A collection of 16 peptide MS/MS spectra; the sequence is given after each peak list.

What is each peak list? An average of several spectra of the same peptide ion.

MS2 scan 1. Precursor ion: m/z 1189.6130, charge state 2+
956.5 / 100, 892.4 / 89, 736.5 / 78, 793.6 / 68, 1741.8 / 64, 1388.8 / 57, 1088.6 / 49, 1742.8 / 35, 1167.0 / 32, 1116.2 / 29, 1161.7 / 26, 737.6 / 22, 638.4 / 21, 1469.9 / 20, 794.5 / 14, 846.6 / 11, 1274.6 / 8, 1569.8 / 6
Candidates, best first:
#1 [iTRAQ8plex]-FGQVGVGNNLDQC[Carbamidomethyl]SPVQVR | fairly confident, 90%
Formula: C94[13C]7H164N31[15N]O32S
Residues the ladder does not order: F1-Q3, G5-V6, G7-L10, D11-R19
Peak annotations: 736.5: b4 | 737.6: b4+i | 793.6: b5 or y14^2 | 892.4: b6 | 956.5: y8-NH3 | 1088.6: y9 | 1388.8: b11-NH3 | 1469.9: y13-NH3 | 1741.8: y16 | 1742.8: y16+i

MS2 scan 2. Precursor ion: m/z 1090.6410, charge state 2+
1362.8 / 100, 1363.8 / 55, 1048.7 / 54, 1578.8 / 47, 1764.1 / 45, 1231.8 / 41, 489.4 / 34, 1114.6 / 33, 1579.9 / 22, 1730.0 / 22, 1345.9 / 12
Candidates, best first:
#1 [iTRAQ8plex]-IALTDNSIVEQALGK[iTRAQ8plex] | fairly confident, 90%
Formula: C82[13C]14H166N24[15N]2O30
Residues the ladder does not order: I1-A2, T4-D5, N6-I8, E10-G14
Peak annotations: 489.4: b2 | 1048.7: y7 | 1114.6: b8-H2O | 1231.8: b9 | 1345.9: y10-NH3 | 1362.8: y10 | 1363.8: y10+i | 1578.8: y12 | 1579.9: y12+i | 1730.0: b14

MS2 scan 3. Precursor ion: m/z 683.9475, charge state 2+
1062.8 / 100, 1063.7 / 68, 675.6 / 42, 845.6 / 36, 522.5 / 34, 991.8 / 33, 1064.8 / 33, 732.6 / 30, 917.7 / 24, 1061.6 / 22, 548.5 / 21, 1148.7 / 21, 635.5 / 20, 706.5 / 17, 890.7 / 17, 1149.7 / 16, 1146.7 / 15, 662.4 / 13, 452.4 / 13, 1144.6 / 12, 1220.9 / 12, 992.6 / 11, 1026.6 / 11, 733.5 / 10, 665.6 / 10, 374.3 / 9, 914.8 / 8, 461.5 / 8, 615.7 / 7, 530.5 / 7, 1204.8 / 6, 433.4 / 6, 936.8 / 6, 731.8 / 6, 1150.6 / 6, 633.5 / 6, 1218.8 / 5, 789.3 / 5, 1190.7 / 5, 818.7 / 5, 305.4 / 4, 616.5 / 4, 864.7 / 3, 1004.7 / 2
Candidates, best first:
#1 [iTRAQ8plex]-ATALALAK[iTRAQ8plex] | confident, 99%
Formula: C48[13C]14H111N15[15N]2O16
Residues the ladder does not order: A7-K8
Peak annotations: 433.4: y1-H2O | 522.5: y2 | 530.5: b3-H2O | 548.5: b3 | 633.5: a4 | 635.5: y3 | 706.5: y4 | 732.6: b5 | 733.5: b5+i | 845.6: b6 | 890.7: y6 | 991.8: y7 | 992.6: y7+i

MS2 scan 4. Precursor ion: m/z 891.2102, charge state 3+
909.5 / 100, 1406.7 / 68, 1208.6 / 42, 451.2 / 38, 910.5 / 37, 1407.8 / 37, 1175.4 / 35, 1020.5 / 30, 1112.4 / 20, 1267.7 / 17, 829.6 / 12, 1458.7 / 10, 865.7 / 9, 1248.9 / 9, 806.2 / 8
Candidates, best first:
#1 [iTRAQ8plex]-TYLNLPSDVVPATLK[iTRAQ8plex]K[iTRAQ8plex] | fairly confident, 90%
Formula: C102[13C]21H207N28[15N]3O33
Residues the ladder does not order: T1-L5, P6-D8, P11-K15
Peak annotations: 451.2: y1 | 829.6: b13-H2O^2 | 865.7: y2-H2O | 909.5: b5 | 910.5: b5+i | 1208.6: b8 | 1248.9: y6-NH3 | 1406.7: b10 | 1407.8: b10+i

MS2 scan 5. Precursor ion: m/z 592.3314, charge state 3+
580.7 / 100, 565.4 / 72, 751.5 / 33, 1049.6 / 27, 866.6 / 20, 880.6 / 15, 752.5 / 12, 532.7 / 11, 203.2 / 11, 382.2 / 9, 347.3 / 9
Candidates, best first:
#1 [iTRAQ8plex]-YGLLDESQNK[iTRAQ8plex] | fairly confident, 90%
Formula: C64[13C]14H127N19[15N]2O25
Residues the ladder does not order: Y1-L4, E6-S7, N9-K10
Peak annotations: 347.3: y3^2 | 532.7: b7-H2O^2 | 565.4: y2 | 751.5: b4 | 752.5: b4+i | 866.6: b5

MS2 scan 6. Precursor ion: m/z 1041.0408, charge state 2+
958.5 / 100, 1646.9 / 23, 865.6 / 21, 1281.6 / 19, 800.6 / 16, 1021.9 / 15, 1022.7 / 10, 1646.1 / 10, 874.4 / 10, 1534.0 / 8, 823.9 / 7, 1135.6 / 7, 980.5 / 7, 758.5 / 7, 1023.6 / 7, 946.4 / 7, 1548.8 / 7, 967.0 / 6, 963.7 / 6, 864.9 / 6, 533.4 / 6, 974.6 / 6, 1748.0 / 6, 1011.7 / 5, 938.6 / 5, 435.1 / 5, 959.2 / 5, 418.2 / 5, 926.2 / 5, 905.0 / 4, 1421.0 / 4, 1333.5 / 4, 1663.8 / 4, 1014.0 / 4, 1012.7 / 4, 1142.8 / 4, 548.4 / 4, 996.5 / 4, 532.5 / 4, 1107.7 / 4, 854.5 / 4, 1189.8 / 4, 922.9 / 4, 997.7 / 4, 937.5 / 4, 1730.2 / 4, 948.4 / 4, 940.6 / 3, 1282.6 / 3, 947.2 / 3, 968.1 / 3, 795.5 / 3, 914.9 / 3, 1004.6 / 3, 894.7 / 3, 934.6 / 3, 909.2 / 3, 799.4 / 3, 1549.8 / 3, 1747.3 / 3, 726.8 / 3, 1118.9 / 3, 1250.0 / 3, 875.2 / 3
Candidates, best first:
#1 [iTRAQ8plex]-LDPAVYGDPTSLITWE | confident, 99%
Formula: C89[13C]7H145N20[15N]O30
Residues the ladder does not order: P3-V5, G7-D8, P9-T10, S11-L12, W15-E16
Peak annotations: 418.2: b1 | 435.1: y3 | 533.4: b2 | 548.4: y4 | 800.6: b5 | 963.7: b6 | 1107.7: a8 | 1135.6: b8 | 1281.6: y11 | 1282.6: y11+i | 1333.5: b10 | 1534.0: b12 | 1548.8: y14 | 1549.8: y14+i | 1646.9: b13 | 1663.8: y15 | 1748.0: b14

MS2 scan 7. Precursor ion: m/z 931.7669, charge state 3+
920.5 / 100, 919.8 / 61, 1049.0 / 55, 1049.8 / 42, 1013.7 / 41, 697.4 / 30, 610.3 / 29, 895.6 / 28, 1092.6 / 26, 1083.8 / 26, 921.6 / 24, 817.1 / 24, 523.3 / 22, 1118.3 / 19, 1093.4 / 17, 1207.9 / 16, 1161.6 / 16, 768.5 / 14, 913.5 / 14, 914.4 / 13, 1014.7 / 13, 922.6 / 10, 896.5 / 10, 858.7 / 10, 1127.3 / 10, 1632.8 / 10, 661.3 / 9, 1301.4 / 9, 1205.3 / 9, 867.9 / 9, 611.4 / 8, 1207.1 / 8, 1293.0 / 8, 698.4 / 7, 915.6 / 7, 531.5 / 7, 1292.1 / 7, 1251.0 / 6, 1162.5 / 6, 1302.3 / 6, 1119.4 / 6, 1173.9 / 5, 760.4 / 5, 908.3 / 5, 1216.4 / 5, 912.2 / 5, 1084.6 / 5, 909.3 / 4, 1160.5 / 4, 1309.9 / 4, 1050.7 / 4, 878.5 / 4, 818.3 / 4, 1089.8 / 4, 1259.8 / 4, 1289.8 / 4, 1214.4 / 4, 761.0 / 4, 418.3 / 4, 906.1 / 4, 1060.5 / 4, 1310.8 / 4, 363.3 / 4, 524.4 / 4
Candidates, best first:
#1 [iTRAQ8plex]-LIC[Carbamidomethyl]TEPAAEDDITEYASSC[Carbamidomethyl]STR | confident, 99%
Formula: C108[13C]7H185N30[15N]O45S2
Residues the ladder does not order: C3-A7, A8-E9, E14-Y15, T21-R22
Peak annotations: 363.3: y3 | 418.3: b1 | 523.3: y4 | 524.4: y4+i | 531.5: b2 | 610.3: y5 | 611.4: y5+i | 697.4: y6 | 698.4: y6+i | 760.4: b11^2 | 768.5: y7 | 817.1: b12^2 | 858.7: b13-H2O^2 | 867.9: b13^2 | 913.5: y8-H2O | 1013.7: b15^2 | 1049.0: b16^2 | 1060.5: y9 | 1083.8: b17-H2O^2 | 1089.8: b7 | 1092.6: b17^2 | 1127.3: b18-H2O^2 | 1161.6: y10 | 1162.5: y10+i | 1259.8: b20^2 | 1289.8: b9 | 1301.4: b21-H2O^2 | 1632.8: b12

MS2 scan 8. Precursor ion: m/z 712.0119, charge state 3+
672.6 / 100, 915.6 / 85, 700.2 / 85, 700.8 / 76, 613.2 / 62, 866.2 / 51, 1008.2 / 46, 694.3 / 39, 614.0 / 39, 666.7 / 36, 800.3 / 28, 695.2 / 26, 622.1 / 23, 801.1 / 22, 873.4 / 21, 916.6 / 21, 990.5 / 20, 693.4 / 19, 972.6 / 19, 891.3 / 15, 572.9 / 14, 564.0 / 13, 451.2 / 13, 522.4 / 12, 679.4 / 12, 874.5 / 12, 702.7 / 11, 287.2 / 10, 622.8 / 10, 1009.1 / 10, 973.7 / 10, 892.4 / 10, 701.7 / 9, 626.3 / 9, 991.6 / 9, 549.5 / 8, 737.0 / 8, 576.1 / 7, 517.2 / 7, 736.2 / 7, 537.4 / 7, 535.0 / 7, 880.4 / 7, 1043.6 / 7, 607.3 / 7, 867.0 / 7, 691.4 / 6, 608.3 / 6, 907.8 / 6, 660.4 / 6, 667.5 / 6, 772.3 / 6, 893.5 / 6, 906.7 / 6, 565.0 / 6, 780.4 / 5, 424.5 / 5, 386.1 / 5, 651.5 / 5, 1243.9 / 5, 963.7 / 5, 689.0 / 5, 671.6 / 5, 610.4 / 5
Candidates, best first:
#1 [iTRAQ8plex]-MGGTTQYTVNNQMVNAT | fairly confident, 90%
Formula: C81[13C]7H144N25[15N]O31S2
Residues the ladder does not order: M1-T4, T5-Q6, N11-Q12
Peak annotations: 287.2: y3-H2O | 386.1: y4-H2O | 517.2: y5-H2O | 522.4: a3 or b7^2 | 564.0: b8-H2O^2 | 572.9: b8^2 | 613.2: b9-H2O^2 | 622.1: b9^2 | 651.5: b4 | 679.4: b10^2 | 800.3: b12^2 | 866.2: b13^2 | 873.4: y8-H2O | 874.5: y8-H2O+i | 880.4: b6 | 891.3: y8 | 892.4: y8+i | 915.6: b14^2 | 972.6: b15^2 | 990.5: y9 | 991.6: y9+i | 1008.2: b16^2 | 1043.6: b7

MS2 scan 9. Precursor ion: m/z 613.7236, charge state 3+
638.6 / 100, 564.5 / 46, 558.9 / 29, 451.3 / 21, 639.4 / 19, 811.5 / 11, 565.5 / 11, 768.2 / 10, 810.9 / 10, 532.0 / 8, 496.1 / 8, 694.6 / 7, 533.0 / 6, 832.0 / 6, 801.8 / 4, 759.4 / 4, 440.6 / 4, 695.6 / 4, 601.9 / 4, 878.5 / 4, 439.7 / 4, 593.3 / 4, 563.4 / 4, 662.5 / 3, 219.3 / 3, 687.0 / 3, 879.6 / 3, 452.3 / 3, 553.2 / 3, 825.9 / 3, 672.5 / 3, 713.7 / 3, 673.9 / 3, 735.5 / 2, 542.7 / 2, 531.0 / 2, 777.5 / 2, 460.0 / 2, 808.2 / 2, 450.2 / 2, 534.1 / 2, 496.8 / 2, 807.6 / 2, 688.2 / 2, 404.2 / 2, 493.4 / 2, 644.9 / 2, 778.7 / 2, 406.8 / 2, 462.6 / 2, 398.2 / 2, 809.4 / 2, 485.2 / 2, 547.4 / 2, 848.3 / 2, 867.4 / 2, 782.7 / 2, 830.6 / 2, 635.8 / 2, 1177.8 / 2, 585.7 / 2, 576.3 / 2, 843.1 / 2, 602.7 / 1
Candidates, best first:
#1 [iTRAQ8plex]-ELFLAIANVLK[iTRAQ8plex] | confident, 99%
Formula: C73[13C]14H147N19[15N]2O21
Residues the ladder does not order: E1-L4, I6-A7, N8-V9
Peak annotations: 451.3: y1 | 452.3: y1+i | 532.0: b7^2 | 564.5: y2 | 565.5: y2+i | 638.6: b9^2 | 777.5: y4 | 807.6: b4 | 878.5: b5

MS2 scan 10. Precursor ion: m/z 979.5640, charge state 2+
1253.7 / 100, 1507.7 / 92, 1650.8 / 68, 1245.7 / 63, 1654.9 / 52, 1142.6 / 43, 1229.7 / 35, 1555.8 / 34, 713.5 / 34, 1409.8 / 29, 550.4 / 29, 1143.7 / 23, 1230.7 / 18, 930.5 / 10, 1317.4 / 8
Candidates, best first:
#1 [iTRAQ8plex]-VWDALNELYVK[iTRAQ8plex] | fairly confident, 90%
Formula: C78[13C]14H144N20[15N]2O24
Residues the ladder does not order: V1-D3, A4-L8
Peak annotations: 550.4: y2 | 713.5: y3 | 1245.7: b8 | 1253.7: y8 | 1507.7: b10

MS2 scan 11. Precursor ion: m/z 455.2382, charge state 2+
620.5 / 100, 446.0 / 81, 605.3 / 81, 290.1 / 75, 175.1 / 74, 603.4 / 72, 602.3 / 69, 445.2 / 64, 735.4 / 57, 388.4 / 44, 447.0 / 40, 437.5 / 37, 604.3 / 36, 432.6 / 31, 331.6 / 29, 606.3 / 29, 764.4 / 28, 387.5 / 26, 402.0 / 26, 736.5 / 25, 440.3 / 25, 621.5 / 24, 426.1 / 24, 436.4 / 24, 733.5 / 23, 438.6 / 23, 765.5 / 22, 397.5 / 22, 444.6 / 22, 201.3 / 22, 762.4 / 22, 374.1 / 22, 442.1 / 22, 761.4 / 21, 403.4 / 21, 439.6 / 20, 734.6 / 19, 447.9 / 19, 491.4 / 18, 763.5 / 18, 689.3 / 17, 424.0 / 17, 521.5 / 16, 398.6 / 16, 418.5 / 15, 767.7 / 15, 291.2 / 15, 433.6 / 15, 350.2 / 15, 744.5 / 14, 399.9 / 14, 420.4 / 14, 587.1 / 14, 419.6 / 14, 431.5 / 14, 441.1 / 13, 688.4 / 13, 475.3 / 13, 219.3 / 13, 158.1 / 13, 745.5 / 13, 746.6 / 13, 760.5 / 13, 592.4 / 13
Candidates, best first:
#1 [iTRAQ8plex]-GGSGGN[Deamidated]R | fairly confident, 85%
#2 something unlisted | doubtful, 15%
Formula: C28[13C]7H60N13[15N]O14
Residues the ladder does not order: G1-G2, S3-G5
Peak annotations: 158.1: y1-NH3 | 175.1: y1 | 290.1: y2 | 446.0: p-H2O^2 | 491.4: y5 | 602.3: b5-H2O | 620.5: b5 | 621.5: b5+i | 735.4: b6 | 736.5: b6+i

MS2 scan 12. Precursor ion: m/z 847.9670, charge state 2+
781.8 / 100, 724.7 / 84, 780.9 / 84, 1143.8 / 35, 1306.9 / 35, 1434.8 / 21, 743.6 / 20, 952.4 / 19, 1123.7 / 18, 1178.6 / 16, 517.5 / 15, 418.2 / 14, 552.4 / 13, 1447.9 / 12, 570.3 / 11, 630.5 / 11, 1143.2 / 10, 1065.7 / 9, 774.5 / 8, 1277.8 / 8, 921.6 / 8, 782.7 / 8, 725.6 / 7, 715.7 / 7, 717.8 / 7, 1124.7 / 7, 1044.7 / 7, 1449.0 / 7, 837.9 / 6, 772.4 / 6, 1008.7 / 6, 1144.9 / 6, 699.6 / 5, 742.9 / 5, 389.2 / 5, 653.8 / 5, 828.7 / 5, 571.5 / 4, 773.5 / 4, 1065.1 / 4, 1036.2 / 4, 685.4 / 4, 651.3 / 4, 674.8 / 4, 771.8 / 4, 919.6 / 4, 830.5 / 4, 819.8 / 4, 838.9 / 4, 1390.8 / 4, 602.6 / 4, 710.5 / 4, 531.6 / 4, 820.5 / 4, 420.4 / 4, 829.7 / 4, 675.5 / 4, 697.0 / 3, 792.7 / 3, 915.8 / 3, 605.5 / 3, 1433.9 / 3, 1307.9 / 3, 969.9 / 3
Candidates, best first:
#1 [iTRAQ8plex]-LVLLGDEVYQQN | confident, 99%
Formula: C69[13C]7H123N18[15N]O24
Residues the ladder does not order: G5-D6, Q11-N12
Peak annotations: 389.2: y3 | 418.2: b1 | 517.5: b2 | 552.4: y4 | 602.6: a3 | 630.5: b3 | 651.3: y5 | 715.7: a4 | 743.6: b4 | 915.8: b6 | 952.4: y8 | 1044.7: b7 | 1065.7: y9 | 1143.8: b8 | 1144.9: b8+i | 1178.6: y10 | 1277.8: y11 | 1306.9: b9 | 1307.9: b9+i | 1434.8: b10

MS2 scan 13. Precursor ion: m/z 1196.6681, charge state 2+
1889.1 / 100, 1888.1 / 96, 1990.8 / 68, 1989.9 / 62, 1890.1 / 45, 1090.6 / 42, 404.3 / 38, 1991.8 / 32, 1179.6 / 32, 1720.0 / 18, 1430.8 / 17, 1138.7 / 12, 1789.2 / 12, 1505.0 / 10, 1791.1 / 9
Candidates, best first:
#1 [iTRAQ8plex]-VTPAFAAQFPGLNGLGLSTAR | fairly confident, 90%
Formula: C102[13C]7H174N29[15N]O30
Residues the ladder does not order: F5-A7, F9-L12, N13-L15, G16-R21
Peak annotations: 404.3: b1 | 1090.6: b8 | 1138.7: y12-NH3 | 1430.8: y14 | 1505.0: b12 | 1720.0: y17 | 1789.2: b15 | 1791.1: y18 | 1888.1: y19 | 1889.1: y19+i

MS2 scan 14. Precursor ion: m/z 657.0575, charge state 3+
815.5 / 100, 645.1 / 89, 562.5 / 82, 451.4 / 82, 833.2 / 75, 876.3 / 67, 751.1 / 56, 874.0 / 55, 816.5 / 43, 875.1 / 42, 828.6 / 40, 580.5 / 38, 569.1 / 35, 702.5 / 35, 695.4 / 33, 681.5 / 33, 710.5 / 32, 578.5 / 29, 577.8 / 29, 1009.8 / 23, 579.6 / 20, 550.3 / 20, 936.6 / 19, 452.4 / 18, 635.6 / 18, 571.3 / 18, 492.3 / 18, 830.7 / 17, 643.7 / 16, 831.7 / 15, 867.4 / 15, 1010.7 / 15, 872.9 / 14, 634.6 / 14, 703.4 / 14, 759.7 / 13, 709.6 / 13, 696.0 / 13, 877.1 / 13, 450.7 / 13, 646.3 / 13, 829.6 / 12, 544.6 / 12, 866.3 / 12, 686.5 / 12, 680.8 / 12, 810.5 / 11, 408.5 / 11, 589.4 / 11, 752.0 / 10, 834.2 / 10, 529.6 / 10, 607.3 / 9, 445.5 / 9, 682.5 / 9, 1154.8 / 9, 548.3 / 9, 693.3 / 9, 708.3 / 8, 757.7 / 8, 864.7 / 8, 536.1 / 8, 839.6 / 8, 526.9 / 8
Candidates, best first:
#1 [iTRAQ8plex]-ANVILPASAFTEK[iTRAQ8plex] | confident, 99%
Formula: C76[13C]14H149N21[15N]2O25
Residues the ladder does not order: A1-V3, A7-S8
Peak annotations: 451.4: y1 | 452.4: y1+i | 526.9: b8-H2O^2 | 529.6: y7^2 | 536.1: b8^2 | 562.5: b9-H2O^2 or y2-H2O | 577.8: y8^2 | 580.5: y2 | 589.4: b3 | 634.6: y9^2 | 645.1: b10^2 | 681.5: y3 | 682.5: y3+i | 686.5: b11-H2O^2 | 695.4: b11^2 | 702.5: b4 | 703.4: b4+i | 751.1: b12-H2O^2 | 810.5: y4-H2O | 815.5: b5 | 816.5: b5+i | 828.6: y4 | 829.6: y4+i | 1154.8: y8

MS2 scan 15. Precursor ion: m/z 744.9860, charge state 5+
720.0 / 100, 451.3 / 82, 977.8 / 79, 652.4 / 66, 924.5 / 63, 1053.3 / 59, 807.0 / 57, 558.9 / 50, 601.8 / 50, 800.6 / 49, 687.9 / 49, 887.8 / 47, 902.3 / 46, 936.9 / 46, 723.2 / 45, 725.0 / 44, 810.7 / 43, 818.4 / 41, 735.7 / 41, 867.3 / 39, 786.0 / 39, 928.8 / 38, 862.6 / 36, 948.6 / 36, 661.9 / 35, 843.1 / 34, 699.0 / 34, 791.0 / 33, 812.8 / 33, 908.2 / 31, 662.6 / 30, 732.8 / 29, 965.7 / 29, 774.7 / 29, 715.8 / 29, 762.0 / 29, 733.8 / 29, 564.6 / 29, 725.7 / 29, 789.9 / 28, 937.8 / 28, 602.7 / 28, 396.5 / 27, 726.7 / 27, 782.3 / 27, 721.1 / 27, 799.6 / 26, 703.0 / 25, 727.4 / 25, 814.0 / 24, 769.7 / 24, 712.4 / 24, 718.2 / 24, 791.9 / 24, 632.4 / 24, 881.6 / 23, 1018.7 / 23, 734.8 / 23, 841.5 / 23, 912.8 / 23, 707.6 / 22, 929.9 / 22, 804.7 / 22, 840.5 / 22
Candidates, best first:
#1 [iTRAQ8plex]-ATSNIC[Carbamidomethyl]TAQALLANMTAM[Oxidation]YAVYHGPEGLK[iTRAQ8plex] | fairly confident, 85%
#2 something unlisted | doubtful, 15%
Formula: C148[13C]14H262N42[15N]2O49S3
Residues the ladder does not order: A1-I5, C6-A10, L11-M15, T16-M18, Y19-L28
Peak annotations: 451.3: y1 | 769.7: y11^2 | 800.6: y19^3 | 928.8: y14^2 | 977.8: y24^3

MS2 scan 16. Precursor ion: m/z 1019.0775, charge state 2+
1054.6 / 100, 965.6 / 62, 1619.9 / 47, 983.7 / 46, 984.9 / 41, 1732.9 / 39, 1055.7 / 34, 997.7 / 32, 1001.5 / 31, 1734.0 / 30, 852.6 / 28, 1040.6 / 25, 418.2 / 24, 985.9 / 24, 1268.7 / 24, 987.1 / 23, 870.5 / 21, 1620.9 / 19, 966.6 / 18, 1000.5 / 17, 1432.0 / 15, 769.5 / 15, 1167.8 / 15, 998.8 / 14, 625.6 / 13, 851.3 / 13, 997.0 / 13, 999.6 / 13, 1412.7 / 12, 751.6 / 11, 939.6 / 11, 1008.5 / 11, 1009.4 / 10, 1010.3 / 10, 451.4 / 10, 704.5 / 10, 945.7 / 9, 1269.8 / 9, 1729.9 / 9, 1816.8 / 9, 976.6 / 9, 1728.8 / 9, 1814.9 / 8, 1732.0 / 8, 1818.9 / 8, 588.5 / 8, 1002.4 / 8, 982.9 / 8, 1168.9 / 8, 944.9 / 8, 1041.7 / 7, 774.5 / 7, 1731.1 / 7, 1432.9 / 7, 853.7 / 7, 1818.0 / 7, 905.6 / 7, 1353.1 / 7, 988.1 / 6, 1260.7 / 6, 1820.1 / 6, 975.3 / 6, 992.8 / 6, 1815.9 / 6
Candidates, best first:
#1 [iTRAQ8plex]-ISTYTIGPFQSSK[iTRAQ8plex] | confident, 99%
Formula: C79[13C]14H149N21[15N]2O27
Residues the ladder does not order: S2-T3, P8-Q10
Peak annotations: 418.2: b1 | 451.4: y1 | 588.5: b3-H2O | 751.6: b4-H2O | 769.5: b4 | 852.6: b5-H2O | 853.7: b5-H2O+i | 870.5: b5 | 965.6: b6-H2O | 966.6: b6-H2O+i | 983.7: b6 | 997.7: y6 | 998.8: y6+i | 1040.6: b7 | 1041.7: b7+i | 1054.6: y7 | 1055.7: y7+i | 1167.8: y8 | 1168.9: y8+i | 1268.7: y9 | 1269.8: y9+i | 1412.7: b10 | 1432.0: y10 | 1432.9: y10+i | 1619.9: y12 | 1620.9: y12+i

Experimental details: organism=Arabidopsis thaliana. The technique used to fragment the peptides was CID. The fragment scans are low resolution (about ±0.5 m/z).